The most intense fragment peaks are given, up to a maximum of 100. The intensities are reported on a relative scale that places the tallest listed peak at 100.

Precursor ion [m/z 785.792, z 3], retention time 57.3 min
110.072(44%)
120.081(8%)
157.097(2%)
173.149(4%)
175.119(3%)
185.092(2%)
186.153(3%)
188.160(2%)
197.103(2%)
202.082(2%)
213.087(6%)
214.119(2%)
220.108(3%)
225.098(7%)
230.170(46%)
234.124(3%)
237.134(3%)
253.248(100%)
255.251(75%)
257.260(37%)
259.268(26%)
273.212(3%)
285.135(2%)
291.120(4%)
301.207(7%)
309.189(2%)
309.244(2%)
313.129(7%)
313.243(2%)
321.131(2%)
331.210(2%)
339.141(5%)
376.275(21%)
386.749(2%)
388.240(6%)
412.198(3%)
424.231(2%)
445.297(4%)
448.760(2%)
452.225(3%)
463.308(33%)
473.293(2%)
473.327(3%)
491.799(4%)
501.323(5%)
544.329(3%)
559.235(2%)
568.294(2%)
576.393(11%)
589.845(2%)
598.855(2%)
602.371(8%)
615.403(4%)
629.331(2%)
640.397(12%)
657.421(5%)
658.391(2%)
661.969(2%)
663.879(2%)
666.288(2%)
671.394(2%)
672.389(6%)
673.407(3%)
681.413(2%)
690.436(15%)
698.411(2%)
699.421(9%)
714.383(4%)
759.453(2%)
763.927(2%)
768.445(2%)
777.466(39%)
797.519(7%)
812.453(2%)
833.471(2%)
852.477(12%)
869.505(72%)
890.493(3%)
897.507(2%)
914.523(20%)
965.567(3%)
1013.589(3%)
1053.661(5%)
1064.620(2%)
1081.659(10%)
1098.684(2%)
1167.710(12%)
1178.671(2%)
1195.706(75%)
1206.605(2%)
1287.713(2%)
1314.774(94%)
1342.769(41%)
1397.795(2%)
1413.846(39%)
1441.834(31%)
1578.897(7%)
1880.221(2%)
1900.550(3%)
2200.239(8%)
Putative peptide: [TMT6plex]-ASIRPDIVNFVHSNISK[TMT6plex] (0.99)
Modifications: a TMT 6/10/11-plex tag on the N-terminus and a TMT 6/10/11-plex tag on K17
Intensity explained: 66%
Source protein: 60S ribosomal protein L4 (KIW84_061902, A0A9D4W4E5)
Species: Pisum sativum
Precursor neutral mass: 2354.354 Da
Residues whose order the peaks leave open: P5-D6
Assignments:
- 110.07: imm. H
- 120.08: imm. F
- 185.09: internal PD-28
- 197.10: internal HS-28
- 202.08: internal SN
- 213.09: internal PD
- 214.12: internal VN
- 225.10: internal HS
- 230.17: whole tag
- 237.13: internal VH
- 273.21: a1
- 301.21: b1
- 321.13: internal HSN-18
- 339.14: internal HSN
- 376.28: y1
- 388.24: b2
- 445.30: y2-18
- 448.76: y6-18^2
- 452.23: internal HSNI
- 463.31: y2
- 473.33: a3
- 491.80: b7^2
- 501.32: b3
- 576.39: y3
- 589.85: b9-17^2
- 640.40: b4-17
- 657.42: b4
- 673.41: y4-17
- 690.44: y4
- 759.45: y5-18
- 777.47: y5
- 833.47: b13^2
- 852.48: b6-17
- 869.51: b6
- 890.49: b14^2
- 897.51: y6-17
- 914.52: y6
- 965.57: b7-17
- 1013.59: y7
- 1053.66: a8
- 1064.62: b8-17
- 1081.66: b8
- 1167.71: a9
- 1178.67: b9-17
- 1195.71: b9
- 1314.77: a10
- 1342.77: b10
- 1413.85: a11
- 1441.83: b11
- 1578.90: b12

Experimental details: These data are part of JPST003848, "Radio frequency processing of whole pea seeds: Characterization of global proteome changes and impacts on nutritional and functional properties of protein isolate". Sample source (organism): Lathyrus oleraceus subsp. oleraceus. Protein isolate from pea seeds, TMT labelling, fractionation into 8 fractions per plex, LC-MS/MS on Q Exactive. Sample details: material: seed protein isolate. Digested with trypsin. Data were collected on Q Exactive.